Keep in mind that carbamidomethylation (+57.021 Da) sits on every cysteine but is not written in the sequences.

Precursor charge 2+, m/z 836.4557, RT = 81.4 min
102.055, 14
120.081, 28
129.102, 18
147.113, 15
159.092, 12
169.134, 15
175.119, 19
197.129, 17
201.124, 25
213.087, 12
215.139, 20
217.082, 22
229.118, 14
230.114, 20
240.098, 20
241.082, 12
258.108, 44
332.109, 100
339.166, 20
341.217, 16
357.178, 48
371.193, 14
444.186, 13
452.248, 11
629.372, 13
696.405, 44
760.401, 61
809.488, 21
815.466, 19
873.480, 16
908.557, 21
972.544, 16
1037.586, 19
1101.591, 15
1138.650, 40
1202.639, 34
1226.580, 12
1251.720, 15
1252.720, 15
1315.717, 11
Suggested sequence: QEVITEVIPM[+15.9949]LEVR (99%)
Mods: oxidation on M10 | Calculated mass: 1670.8913 Da | Error: +3.3 ppm | Cleavages seen: 8 of 13 | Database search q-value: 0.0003 | Source protein: Syntaxin-binding protein 5 (STXBP5, Q5T5C0) | Organism: Homo sapiens | Precursor neutral mass: 1670.897 Da | Order taken from the database: Q1-E2, P9-V13
Assigned peaks: 175.12 (y1); 760.40 (y6); 873.48 (y7); 972.54 (y8); 1101.59 (y9); 1202.64 (y10); 1315.72 (y11); 258.11 (b2); 357.18 (b3); 696.41 (y6-CH4SO); 809.49 (y7-CH4SO); 908.56 (y8-CH4SO); 1251.72 (y11-CH4SO); 240.10 (b2-H2O); 241.08 (b2-NH3); 339.17 (b3-H2O); 452.25 (b4-H2O); 230.11 (a2); 102.06 (imm E); 1252.72 (y11-CH4SO M+1)

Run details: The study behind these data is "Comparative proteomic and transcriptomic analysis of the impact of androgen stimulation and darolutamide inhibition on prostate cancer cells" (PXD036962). The analysed material came from Homo sapiens. Conditions of this sample: strain: VCaP; material: prostate cancer cell line. Protease: trypsin. The fragmentation method was HCD, and the measurements were made on Q Exactive Plus.